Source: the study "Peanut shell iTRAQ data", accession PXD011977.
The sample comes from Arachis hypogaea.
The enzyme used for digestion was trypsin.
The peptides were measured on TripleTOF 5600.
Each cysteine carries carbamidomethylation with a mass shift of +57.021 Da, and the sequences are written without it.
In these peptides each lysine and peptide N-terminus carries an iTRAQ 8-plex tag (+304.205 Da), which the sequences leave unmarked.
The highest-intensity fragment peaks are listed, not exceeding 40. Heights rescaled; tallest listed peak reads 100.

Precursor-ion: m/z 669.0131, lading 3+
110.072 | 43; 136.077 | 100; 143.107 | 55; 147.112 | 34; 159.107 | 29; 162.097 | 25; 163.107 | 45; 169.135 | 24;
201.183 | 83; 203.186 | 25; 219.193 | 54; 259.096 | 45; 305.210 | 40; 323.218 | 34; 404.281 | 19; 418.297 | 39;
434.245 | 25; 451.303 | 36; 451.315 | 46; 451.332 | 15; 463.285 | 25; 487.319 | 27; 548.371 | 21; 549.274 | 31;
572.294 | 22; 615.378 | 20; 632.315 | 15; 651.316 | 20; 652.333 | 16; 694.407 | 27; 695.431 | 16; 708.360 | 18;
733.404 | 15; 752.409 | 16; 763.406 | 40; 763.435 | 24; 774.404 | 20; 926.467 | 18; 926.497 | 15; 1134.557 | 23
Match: EDTLYFTHGWK
Assignment confidence: near certain, 98%
Close rivals: -
Mass error: -19.5 ppm; Intensity explained: 31%; Cleavages seen: 6 of 10; From protein: TF-B3 domain-containing protein (Ahy_B06g086045, A0A444YWJ8); Species: Arachis hypogaea; Precursor neutral mass: 2004.017 Da
Fragment assignments:
  110.072 Imm-H
  136.077 Imm-Y
  305.210 whole tag
  434.245 b1+
  451.315 y1+
  549.274 b2+
  632.315 b3-H2O+
  694.407 y3+
  763.406 b4+
  926.467 b5+